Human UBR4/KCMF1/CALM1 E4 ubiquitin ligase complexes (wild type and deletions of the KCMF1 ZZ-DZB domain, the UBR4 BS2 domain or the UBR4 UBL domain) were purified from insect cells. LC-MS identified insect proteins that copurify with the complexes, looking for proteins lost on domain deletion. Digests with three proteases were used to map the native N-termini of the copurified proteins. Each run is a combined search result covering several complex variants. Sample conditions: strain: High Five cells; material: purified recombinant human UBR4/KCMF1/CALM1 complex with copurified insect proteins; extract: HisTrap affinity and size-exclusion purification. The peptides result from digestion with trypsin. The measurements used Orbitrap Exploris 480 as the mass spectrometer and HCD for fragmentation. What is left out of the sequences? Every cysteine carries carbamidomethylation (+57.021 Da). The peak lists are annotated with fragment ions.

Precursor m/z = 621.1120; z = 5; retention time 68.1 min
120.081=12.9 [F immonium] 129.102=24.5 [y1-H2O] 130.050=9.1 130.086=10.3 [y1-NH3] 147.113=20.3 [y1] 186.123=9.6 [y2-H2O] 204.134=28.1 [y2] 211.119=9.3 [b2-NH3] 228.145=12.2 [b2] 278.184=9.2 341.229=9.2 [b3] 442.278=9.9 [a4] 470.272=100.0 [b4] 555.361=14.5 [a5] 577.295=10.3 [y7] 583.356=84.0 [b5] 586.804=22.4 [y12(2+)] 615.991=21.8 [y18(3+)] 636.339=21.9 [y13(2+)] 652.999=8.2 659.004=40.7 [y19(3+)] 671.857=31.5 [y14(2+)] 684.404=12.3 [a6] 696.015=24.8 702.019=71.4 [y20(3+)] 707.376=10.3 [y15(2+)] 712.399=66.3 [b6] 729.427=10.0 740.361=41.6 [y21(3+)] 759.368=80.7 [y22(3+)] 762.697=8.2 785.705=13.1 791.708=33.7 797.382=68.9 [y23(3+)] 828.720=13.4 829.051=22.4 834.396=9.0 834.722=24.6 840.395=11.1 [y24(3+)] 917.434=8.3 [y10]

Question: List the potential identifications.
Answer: ARIELENGDEEERFAAVVRPQDGASSAGK, 99%

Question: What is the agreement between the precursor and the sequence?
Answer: Theoretical m/z = 621.1107, thus error = +2.0 ppm.

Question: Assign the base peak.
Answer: m/z 470.272 corresponds to b4, i.e. the first 4 residues (ARIE), charge 1+.

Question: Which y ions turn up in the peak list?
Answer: y1, y2, y7, y10, y12, y13, y14, y15, y18, y19, y20, y21, y22, y23 and y24.

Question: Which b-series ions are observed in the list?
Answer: b2, b3, b4, b5 and b6.